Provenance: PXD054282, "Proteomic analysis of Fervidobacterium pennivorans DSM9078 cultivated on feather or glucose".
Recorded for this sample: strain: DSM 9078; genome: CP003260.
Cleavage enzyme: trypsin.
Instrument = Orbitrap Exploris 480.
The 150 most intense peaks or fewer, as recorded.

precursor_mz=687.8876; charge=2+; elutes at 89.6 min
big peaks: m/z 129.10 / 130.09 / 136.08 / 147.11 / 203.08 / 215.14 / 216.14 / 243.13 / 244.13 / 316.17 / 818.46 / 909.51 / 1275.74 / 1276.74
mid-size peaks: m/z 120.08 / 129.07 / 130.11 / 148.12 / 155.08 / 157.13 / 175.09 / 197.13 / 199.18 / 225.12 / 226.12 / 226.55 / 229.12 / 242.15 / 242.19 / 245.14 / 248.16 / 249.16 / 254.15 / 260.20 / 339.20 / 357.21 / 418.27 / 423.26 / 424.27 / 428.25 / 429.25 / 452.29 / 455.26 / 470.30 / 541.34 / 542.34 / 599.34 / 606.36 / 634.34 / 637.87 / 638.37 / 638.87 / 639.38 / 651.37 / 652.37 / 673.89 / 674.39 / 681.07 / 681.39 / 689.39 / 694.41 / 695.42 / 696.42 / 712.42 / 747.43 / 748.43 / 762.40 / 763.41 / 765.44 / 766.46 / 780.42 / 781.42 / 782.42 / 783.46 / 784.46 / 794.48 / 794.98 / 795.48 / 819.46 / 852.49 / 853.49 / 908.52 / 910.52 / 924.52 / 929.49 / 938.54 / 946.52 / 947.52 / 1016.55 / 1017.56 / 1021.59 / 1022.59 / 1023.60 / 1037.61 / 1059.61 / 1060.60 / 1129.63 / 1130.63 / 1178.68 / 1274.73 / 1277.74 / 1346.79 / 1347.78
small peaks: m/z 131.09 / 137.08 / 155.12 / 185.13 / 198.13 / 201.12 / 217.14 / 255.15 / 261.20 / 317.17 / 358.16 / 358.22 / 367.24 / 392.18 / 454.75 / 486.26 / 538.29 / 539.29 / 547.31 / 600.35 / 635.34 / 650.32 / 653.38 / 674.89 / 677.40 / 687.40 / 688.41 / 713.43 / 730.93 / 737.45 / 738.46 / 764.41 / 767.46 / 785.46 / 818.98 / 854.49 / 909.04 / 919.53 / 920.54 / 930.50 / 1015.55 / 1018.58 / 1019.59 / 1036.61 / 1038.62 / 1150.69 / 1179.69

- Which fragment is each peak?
  - 147.11: y1
- 248.16: y2
- 418.27: y4
- 547.31: y5
- 634.34: y6
- 747.43: y7
- 818.46: y8
- 946.52: y9
- 1059.61: y10
- 203.08: b2
- 316.17: b3
- 129.10: y1-18
- 130.09: y1-17
- 929.49: y9-17
- 175.09: a2
- 130.11: y1-18 isotope
- 131.09: y1-17 isotope
- 148.12: y1 isotope
- 317.17: b3 isotope
- 635.34: y6 isotope
- 748.43: y7 isotope
- 819.46: y8 isotope
- 930.50: y9-17 isotope
- 947.52: y9 isotope
- 1060.60: y10 isotope

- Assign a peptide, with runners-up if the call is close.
  MAILQALSEGITK
Estimated probability: 0.99
Other candidates: none in contention
Looks chimeric with: EIIDKLAPGVLKELDYLK (3+, m/z 686.40): b2 243.13, y2 260.20, y3 423.26, y4 538.29, b5 599.34, y5 651.37, b6 712.42, y6 780.42, b7 783.46, y8 1021.59, b10 1036.61, y11 1274.73